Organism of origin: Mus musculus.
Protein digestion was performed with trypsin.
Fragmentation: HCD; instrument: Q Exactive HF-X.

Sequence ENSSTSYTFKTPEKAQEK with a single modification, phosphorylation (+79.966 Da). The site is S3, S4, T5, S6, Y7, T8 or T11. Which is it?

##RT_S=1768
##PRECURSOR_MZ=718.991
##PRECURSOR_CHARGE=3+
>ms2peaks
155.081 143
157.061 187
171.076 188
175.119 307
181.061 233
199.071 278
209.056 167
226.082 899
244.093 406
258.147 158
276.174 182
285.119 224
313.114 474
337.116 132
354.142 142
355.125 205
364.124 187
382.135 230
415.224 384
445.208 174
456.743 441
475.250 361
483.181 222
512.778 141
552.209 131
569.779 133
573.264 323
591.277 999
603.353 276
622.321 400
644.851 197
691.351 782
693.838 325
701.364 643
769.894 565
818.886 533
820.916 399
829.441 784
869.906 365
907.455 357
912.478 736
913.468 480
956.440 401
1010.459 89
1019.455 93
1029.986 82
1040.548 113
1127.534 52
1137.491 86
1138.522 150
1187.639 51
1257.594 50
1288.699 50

y9^2 at 569.779, b10^2 at 573.264 and y8 at 1010.459: consistent with T11, not with T8. The ions y9^2 at 569.779, b10^2 at 573.264 and y11^2 at 693.838 fit T11 and not Y7. T11, not S6, is consistent with y9^2 at 569.779, b10^2 at 573.264 and y11^2 at 693.838. T11 is the modified position, so the peptide reads ENSSTSYTFKT(ph)PEKAQEK.

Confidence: near certain, 99%
Peak annotations:
b2-H2O: 226.082
b2: 244.093
y2-H2O: 258.147
b3-H2O: 313.114
y7^2: 415.224
y8-H3PO4^2: 456.743
y4: 475.250
y9^2: 569.779
b10^2: 573.264
y11-H3PO4^2: 644.851
y11^2: 693.838
y13-H3PO4^2: 769.894
y13^2: 818.886
y7: 829.441
y16-H3PO4^2: 907.455
y8-H3PO4: 912.478
y16^2: 956.440
y8: 1010.459
y10-H3PO4: 1187.639
y11-H3PO4: 1288.699